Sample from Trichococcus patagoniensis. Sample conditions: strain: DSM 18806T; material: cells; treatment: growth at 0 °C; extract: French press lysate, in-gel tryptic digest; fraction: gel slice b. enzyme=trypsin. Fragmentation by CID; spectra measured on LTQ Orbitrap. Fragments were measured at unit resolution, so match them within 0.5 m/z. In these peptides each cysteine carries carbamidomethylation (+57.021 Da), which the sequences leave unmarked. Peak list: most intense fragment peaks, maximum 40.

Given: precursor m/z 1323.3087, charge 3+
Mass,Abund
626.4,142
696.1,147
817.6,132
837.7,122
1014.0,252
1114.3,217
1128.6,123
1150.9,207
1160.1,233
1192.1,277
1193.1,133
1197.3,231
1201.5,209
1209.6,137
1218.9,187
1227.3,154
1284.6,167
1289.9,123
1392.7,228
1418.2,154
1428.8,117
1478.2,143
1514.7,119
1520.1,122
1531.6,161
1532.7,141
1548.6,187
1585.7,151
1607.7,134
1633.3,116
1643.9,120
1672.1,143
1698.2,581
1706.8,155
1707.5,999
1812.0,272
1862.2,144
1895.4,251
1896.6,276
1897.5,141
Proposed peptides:
  KAAEESEQQISEALAGADM[+15.9949]IFVTCGMGGGTGTGAAPIVAR (0.50)
  KAAEESEQQISEALAGADMIFVTCGM[+15.9949]GGGTGTGAAPIVAR (0.40)
Too few site-determining ions to place the modification firmly.
Measured neutral mass: 3966.904 Da
Assignments (best match):
mz,ion
626.4,y6
817.6,y18(2+)
1114.3,b10
1192.1,y25(2+)
1201.5,b11
1209.6,b23-H2O(2+)
1392.7,b26(2+)
1478.2,b29(2+)
1514.7,b14
1520.1,b30-NH3(2+) or b30-H2O(2+)
1585.7,b15
1607.7,b32(2+)
1672.1,b34(2+)
1698.2,b35-H2O(2+)
1707.5,b35(2+)
1862.2,b38(2+)